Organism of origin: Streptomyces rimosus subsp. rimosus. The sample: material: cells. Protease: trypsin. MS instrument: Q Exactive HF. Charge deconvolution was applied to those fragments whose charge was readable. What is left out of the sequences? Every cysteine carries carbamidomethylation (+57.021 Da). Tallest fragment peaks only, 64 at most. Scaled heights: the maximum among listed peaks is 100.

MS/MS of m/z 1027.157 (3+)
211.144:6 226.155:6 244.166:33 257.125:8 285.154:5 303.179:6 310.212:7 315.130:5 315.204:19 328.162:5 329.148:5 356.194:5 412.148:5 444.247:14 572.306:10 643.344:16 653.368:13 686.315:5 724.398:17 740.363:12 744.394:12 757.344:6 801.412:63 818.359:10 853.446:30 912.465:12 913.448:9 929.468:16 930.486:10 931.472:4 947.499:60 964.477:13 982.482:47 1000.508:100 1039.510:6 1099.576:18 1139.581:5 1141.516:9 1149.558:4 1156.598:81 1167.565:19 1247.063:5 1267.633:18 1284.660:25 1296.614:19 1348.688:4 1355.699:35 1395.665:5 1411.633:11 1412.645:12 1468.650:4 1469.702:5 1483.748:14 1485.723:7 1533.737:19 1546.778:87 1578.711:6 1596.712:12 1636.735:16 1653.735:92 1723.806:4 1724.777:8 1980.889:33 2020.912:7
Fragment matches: [(1000.508, "y10"), (1653.735, "b18"), (1156.598, "y12"), (801.412, "y8"), (982.482, "b11"), (1355.699, "y14"), (1980.889, "b22"), (244.166, "y2"), (853.446, "b10"), (1284.660, "y13"), (1296.614, "b14"), (315.204, "y3"), (1167.565, "b13"), (1099.576, "y11"), (1267.633, "y13-NH3"), (724.398, "b9"), (929.468, "y9"), (643.344, "y6"), (1483.748, "y16"), (444.247, "y4"), (964.477, "b11-H2O"), (653.368, "b8"), (744.394, "y7"), (1412.645, "b15 M+1"), (1596.712, "b17"), (1411.633, "b15"), (572.306, "y5"), (257.125, "internal QGA"), (1724.777, "b19"), (310.212, "b3"), (1039.510, "b12"), (211.144, "b2"), (1578.711, "b17-H2O"), (226.155, "y2-H2O"), (315.130, "internal EGQ"), (328.162, "internal QGAA"), (285.154, "internal QGV"), (356.194, "internal AQGV"), (329.148, "internal AQE"), (1139.581, "y12-NH3"), (1468.650, "b16"), (1149.558, "b13-H2O")]
Putative peptide: LPVGTGGAAEEGQEDGQGAAQGVAQGTAQEAPK
P(correct): 0.95
PTMs: none; Theoretical neutral mass: 3078.4490 Da; Intensity explained: 74%; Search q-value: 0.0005; Observed mass: 3078.449 Da